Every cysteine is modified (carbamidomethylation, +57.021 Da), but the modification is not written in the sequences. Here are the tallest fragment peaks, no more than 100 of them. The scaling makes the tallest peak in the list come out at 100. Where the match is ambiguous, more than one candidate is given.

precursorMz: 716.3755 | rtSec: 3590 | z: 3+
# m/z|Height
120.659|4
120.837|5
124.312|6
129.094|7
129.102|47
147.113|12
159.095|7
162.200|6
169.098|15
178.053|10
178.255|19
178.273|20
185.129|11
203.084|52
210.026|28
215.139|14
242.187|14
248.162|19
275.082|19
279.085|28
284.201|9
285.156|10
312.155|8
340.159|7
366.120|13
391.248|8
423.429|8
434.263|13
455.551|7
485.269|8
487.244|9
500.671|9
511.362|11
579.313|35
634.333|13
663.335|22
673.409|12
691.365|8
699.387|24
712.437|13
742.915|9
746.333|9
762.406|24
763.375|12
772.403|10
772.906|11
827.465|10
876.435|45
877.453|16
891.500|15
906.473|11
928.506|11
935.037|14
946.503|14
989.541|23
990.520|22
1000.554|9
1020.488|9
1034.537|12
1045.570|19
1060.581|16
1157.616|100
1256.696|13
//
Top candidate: M(ox)MSNGILKVPAINVNDSVTK (80%); MM(ox)SNGILKVPAINVNDSVTK (15%)
Precursor neutral mass: 2146.105 Da
Annotated peaks (first sequence): 1157.616 is y11, 129.102 is y1-H2O, 876.435 is y8, 579.313 is y11^2, 279.085 is b2, 762.406 is y7, 989.541 is y9, 663.335 is y6, 990.520 is b9, 248.162 is y2, 1060.581 is y10, 169.098 is int(PA), 891.500 is y17^2, 935.037 is y18^2, 242.187 is int(LK), 366.120 is b3, 434.263 is y4, 1256.696 is y12, 147.113 is y1, 185.129 is int(AI), 285.156 is int(NGI), 487.244 is b9-NH3^2, 746.333 is b7-NH3, 1000.554 is y19^2, 742.915 is b14^2, 284.201 is int(GIL)

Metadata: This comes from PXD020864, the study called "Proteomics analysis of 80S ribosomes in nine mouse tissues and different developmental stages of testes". In terms of species, the sample is from Mus musculus. Conditions of this sample: material: liver; time: adult; extract: 80S ribosome (monosome) proteins. enzyme=trypsin. MS/MS on Orbitrap Fusion Lumos, fragmentation by HCD.